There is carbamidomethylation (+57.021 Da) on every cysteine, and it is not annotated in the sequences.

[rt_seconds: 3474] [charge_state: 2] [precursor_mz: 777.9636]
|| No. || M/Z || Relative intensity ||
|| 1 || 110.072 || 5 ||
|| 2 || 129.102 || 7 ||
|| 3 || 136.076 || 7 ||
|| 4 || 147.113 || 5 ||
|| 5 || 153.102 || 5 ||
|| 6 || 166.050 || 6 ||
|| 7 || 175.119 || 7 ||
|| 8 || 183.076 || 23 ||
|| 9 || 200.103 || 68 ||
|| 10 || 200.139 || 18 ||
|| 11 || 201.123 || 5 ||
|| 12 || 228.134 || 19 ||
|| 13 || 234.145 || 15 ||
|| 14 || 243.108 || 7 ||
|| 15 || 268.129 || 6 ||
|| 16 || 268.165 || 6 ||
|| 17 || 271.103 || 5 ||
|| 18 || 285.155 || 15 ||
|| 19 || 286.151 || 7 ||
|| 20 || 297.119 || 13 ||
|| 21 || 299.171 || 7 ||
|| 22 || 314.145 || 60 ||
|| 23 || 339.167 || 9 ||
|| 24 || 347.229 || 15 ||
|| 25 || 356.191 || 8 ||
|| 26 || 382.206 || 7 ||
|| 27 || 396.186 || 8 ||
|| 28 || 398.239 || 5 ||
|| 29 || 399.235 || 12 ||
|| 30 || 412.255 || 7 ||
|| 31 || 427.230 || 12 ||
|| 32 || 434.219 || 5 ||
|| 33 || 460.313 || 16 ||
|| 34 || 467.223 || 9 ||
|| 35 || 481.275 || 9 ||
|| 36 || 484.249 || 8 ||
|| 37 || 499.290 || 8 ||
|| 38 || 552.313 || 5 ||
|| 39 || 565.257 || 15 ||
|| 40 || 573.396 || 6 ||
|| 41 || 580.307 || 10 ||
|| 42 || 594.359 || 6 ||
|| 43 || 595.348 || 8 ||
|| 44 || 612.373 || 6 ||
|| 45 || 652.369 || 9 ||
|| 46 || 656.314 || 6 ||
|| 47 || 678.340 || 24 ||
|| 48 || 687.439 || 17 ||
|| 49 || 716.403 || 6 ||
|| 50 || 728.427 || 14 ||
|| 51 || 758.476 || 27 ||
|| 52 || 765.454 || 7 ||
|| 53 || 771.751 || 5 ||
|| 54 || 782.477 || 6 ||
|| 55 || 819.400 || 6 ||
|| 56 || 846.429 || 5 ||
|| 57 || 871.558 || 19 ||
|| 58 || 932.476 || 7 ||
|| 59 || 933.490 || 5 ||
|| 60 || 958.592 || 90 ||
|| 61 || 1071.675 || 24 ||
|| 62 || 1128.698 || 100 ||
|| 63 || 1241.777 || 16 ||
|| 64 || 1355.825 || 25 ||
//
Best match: AQNLGISLANLLLSK
Confidence in the match: confident, 99%
PTMs: none
Formula: C69H123N19O21
Theoretical neutral mass: 1553.9141 Da
Error: -0.9 ppm
Explained intensity: 75%
Fragment matches:
147.11: y1 +K
234.15: y2 +S
347.23: y3 +L
460.31: y4 +L
573.40: y5 +L
687.44: y6 +N
758.48: y7 +A
871.56: y8 +L
958.59: y9 +S
1071.68: y10 +I
1128.70: y11 +G
1241.78: y12 +L
1355.83: y13 +N
200.10: b2 +AQ
314.15: b3 +N
427.23: b4 +L
484.25: b5 +G
129.10: y1-H2O
183.08: b2-NH3
297.12: b3-NH3
467.22: b5-NH3
580.31: b6-NH3
286.15: a3
399.24: a4
200.14: internal NL-CO
201.12: internal IS
228.13: internal NL
243.11: internal QN
285.16: internal NLG
299.17: internal LAN
356.19: internal QNL
398.24: internal NLGI
412.26: internal LANL

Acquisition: Sampled organism(s): Homo sapiens. Note that fragmentation was by HCD.